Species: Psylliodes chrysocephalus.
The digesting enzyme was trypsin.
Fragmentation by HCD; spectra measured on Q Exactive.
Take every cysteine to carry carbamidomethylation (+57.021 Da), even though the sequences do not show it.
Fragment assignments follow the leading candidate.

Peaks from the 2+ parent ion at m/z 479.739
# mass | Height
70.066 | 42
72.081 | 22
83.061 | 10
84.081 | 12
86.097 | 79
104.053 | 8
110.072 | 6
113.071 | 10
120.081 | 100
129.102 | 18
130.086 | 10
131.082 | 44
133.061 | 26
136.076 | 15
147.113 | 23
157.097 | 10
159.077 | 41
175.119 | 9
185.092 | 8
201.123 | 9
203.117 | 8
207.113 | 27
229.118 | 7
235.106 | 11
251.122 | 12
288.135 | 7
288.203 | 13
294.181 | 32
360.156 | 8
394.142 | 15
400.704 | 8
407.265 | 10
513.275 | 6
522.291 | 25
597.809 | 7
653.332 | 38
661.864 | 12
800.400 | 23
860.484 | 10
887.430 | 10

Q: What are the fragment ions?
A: y1 (147.113), y2 (294.181), y3 (407.265), y4 (522.291), y5 (653.332), y6 (800.400), y6 2+ (400.704), y7 (887.430), b2 (159.077), y1-H2O (129.102), y1-NH3 (130.086), b3-H2O (288.135), a2 (131.082), DI-CO internal (201.123), SF-CO internal (207.113), DI internal (229.118), SF internal (235.106), MDI internal (360.156), FMD internal (394.142), immonium K-NH3 (84.081), immonium L/I (86.097), immonium M (104.053), immonium F (120.081)

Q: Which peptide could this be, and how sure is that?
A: ASFMDIFK, probability 0.99

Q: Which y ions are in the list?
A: y1, y2, y3, y4, y5, y6 and y7.